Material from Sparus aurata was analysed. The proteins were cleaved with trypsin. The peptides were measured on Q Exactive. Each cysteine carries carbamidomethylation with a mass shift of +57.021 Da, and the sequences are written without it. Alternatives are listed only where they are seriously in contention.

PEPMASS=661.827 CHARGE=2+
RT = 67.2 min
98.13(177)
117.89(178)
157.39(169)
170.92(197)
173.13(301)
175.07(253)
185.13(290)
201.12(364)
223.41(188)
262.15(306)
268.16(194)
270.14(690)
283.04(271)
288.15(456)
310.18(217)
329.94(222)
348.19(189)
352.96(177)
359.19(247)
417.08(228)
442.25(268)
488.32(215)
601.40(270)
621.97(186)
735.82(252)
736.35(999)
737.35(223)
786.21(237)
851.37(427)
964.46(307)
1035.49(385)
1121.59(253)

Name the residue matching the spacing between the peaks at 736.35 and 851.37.
Subtraction gives 115.02, which matches the residue mass of aspartate (D) (115.03).

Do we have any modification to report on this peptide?
No reportable modification.

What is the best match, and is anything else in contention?
SSLALDPAEEYK [99%]

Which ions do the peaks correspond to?
736.35: y6, 270.14: b3-H2O, 288.15: b3, 851.37: y7, 1035.49: y9, 201.12: int SL, 964.46: y8, 173.13: int SL-CO, 185.13: int LA, 175.07: b2, 359.19: b4, 310.18: y2